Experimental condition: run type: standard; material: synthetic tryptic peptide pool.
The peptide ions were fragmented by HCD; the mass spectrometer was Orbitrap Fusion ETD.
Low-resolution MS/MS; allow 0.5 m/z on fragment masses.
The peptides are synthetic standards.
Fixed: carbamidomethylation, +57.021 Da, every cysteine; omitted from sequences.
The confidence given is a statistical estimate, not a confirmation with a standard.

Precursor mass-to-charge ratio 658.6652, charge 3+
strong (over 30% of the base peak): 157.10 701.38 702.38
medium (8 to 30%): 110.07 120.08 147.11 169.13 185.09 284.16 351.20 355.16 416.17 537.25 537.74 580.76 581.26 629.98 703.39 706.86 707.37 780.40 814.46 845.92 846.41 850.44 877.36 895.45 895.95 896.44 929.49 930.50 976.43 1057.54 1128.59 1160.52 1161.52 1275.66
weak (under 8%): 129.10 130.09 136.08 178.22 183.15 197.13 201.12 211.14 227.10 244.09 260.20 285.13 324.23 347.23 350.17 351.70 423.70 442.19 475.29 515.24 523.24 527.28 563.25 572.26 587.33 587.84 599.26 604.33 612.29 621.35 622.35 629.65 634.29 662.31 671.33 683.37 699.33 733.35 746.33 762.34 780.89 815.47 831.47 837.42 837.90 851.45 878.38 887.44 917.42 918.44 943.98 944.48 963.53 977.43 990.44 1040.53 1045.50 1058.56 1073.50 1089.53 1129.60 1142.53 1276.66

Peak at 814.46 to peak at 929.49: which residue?
The peaks are 115.03 apart, matching aspartate (D) with residue mass 115.03.

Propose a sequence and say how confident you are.
1. AENTGVELDDVWELQKK | 0.95

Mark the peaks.
b(7) (701.38), b(7) 13C (702.38), b(7) 2+ (351.20), y(9) 2+ (580.76), b(9) (929.49), y(9) (1160.52), b(8) (814.46), y(9) 13C (1161.52), y(1) (147.11), b(4) (416.17), y(13) 2+ (780.40), b(15) 2+ (850.44), b(8) 13C (815.47), b(2)-H2O (183.15), b(2) (201.12), y(15) 2+ (887.44), y(6) (831.47), y(8) (1045.50), b(7)-H2O (683.37)

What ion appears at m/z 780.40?
The ion at m/z 780.40 is y(13) 2+, corresponding to the last 13 residues (GVELDDVWELQKK), charge 2+.

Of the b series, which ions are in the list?
b2, b4, b7, b8, b9 and b15.

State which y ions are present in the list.
y1, y6, y8, y9, y13 and y15.